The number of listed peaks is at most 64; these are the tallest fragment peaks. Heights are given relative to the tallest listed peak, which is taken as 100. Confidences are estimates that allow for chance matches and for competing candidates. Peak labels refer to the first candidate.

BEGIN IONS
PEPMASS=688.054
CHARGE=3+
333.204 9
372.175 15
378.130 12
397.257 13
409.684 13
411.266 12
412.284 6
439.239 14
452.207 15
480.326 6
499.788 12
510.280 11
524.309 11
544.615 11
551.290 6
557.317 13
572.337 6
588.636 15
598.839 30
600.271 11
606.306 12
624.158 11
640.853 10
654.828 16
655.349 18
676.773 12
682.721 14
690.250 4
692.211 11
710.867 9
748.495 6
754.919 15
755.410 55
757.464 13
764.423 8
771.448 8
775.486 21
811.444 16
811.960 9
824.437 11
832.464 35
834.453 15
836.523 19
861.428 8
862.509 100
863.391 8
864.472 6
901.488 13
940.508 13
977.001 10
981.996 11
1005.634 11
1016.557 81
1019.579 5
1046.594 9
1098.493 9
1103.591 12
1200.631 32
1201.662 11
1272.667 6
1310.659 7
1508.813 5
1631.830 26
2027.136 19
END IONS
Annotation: 480.326 is b4; 551.290 is y4; 572.337 is b11++; 757.464 is b7-H2O; 775.486 is b7; 832.464 is y7; 862.509 is b8; 901.488 is y8-H2O; 1016.557 is y9; 1046.594 is b10; 1103.591 is y10; 1200.631 is y11
Plausible peptides:
#1 RPILPPTSPSPSPALAFWK, 90%
Modifications: none; Elemental formula: C99H152N24O24; Calculated mass: 2061.1411 Da; Cleavages seen: 8 of 18; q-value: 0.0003; Order not fixed by the main ion series: R1-L4, P5-T7, P13-L15, A16-K19

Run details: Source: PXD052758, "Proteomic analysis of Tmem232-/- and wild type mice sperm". The sample analysed here came from Mus musculus. Sample details: material: sperm from caudal epididymis; time: 8 weeks old; multiplexed genotypes: Tmem232 knockout and wild type. Proteins were digested with trypsin. The mass spectrometer used for acquisition was timsTOF Pro. Multiply charged fragments may be listed at their singly charged m/z, since the data were charge-deconvoluted.